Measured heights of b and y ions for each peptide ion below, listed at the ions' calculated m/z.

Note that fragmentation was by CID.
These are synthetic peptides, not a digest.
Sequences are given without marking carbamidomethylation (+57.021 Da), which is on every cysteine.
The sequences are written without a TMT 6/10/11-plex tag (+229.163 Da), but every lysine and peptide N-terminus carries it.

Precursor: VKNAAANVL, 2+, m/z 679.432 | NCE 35
329.24 | 1 b1
436.29 | 4 b4++
471.81 | 10 b5++
487.29 | 7 y5
507.33 | 14 b6++
564.35 | 100 b7++
613.88 | 49 b8++
871.58 | 2 b4
942.61 | 3 b5
1013.65 | 3 b6
1029.63 | 2 y8
1127.69 | 2 b7

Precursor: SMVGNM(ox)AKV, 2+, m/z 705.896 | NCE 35
317.20 | 31 b1
448.24 | 62 b2
475.34 | 31 y2
546.38 | 31 y3
547.31 | 100 b3
604.33 | 23 b4
647.36 | 69 b8++
718.38 | 31 b5
807.46 | 8 y5
864.48 | 77 y6
865.41 | 38 b6
936.45 | 15 b7
963.55 | 31 y7
1094.59 | 23 y8

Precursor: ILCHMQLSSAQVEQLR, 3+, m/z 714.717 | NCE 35
273.16 | 2 y4++
288.20 | 4 y2
343.25 | 18 b1
386.72 | 5 y6++
416.26 | 12 y3
456.34 | 10 b2
465.75 | 1 y8++
506.77 | 100 b6++
509.27 | 3 y9++
545.30 | 26 y4
565.81 | 3 y10++
606.83 | 24 b8++
616.37 | 30 b3
629.84 | 17 y11++
644.37 | 25 y5
650.34 | 13 b9++
685.86 | 10 b10++
695.36 | 28 y12++
749.89 | 13 b11++
753.43 | 39 b4
763.89 | 5 y13++
772.43 | 31 y6
799.42 | 24 b12++
843.47 | 31 y7
863.94 | 10 b13++
884.47 | 26 b5
900.45 | 4 y15++
927.97 | 11 b14++
930.50 | 40 y8
984.52 | 19 b15++
1012.53 | 3 b6
1017.53 | 63 y9
1125.61 | 2 b7
1130.62 | 34 y10
1258.68 | 16 y11
1389.72 | 2 y12

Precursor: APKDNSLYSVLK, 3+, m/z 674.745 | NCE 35
301.21 | 6 b1
376.28 | 20 y1
378.26 | 3 b3++
435.78 | 100 b4++
489.36 | 37 y2
492.80 | 9 b5++
536.31 | 19 b6++
588.43 | 11 y3
592.86 | 65 b7++
634.36 | 4 y9++
717.90 | 24 b9++
767.44 | 22 b10++
823.98 | 13 b11++
838.52 | 25 y5
861.51 | 35 y11++
951.61 | 6 y6
1038.64 | 3 y7
1152.68 | 23 y8
1184.70 | 2 b7
1267.71 | 2 y9

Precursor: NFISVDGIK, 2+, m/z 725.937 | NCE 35
344.21 | 8 b1
376.28 | 15 y1
489.36 | 3 y2
491.28 | 19 b2
546.38 | 100 y3
604.37 | 19 b3
661.41 | 21 y4
691.40 | 14 b4
760.48 | 7 y5
790.47 | 8 b5
847.51 | 21 y6
905.49 | 78 b6
960.59 | 10 y7
962.51 | 5 b7
1075.60 | 6 b8
1107.66 | 6 y8

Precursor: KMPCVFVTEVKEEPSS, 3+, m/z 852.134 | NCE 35
290.13 | 4 y3
359.74 | 4 b2++
488.28 | 12 b4++
537.81 | 12 b5++
587.43 | 6 b1
611.35 | 32 b6++
660.88 | 38 b7++
667.36 | 2 y10++
711.41 | 16 b8++
718.47 | 6 b2
740.89 | 4 y11++
775.93 | 18 b9++
790.42 | 6 y12++
815.52 | 4 b3
825.46 | 14 b10++
905.48 | 14 y6
918.97 | 4 y14++
975.55 | 2 b4
1004.09 | 8 b11++
1004.55 | 20 y7
1068.61 | 20 b12++
1074.62 | 4 b5
1133.59 | 100 y8
1221.69 | 2 b6
1234.64 | 16 y9
1320.76 | 2 b7
1333.70 | 4 y10
1480.77 | 4 y11